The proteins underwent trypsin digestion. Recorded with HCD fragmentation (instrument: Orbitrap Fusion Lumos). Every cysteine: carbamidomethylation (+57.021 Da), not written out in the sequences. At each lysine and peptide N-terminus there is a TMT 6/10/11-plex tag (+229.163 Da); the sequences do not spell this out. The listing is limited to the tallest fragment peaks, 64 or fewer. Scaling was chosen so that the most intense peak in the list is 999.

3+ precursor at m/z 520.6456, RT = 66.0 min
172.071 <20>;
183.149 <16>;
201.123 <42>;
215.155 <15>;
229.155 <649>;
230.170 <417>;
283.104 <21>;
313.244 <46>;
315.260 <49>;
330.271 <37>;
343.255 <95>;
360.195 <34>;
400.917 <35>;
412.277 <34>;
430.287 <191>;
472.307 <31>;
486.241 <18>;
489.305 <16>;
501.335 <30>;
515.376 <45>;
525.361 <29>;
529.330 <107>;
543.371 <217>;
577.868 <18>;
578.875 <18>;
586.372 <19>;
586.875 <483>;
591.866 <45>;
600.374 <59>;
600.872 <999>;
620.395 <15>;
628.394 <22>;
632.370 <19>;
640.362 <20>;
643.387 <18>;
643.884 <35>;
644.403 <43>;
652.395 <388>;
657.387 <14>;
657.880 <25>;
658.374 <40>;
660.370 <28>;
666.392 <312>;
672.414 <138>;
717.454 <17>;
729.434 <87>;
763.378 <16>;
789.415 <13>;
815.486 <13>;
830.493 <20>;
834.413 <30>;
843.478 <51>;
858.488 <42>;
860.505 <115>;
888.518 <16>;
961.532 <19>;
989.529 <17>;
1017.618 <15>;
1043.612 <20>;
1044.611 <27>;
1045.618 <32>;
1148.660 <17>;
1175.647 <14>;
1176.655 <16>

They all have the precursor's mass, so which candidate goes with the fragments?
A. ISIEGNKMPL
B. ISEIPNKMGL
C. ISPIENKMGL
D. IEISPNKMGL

A; ISIEGNKMPL. b and y ions that find a matching peak: 12 for A, 4 for B, 2 for C and 3 for D.

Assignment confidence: almost certain
Ion assignments:
600.872  b7²⁺
229.155  y2
230.170  whole tag
666.392  b8²⁺
543.371  b3
430.287  b2
672.414  b4
529.330  internal-GNK
343.255  b1
729.434  b5
843.478  b6
315.260  a1
515.376  a3
591.866  b7-H2O²⁺
201.123  internal-SI
658.374  internal-EGNK
412.277  b2-H2O
360.195  y3
472.307  internal-NK
525.361  b3-H2O
660.370  internal-GNKM
657.880  b8-NH3²⁺
172.071  internal-GN
717.454  y4
489.305  internal-KM
888.518  y6
657.387  b8-H2O²⁺
815.486  a6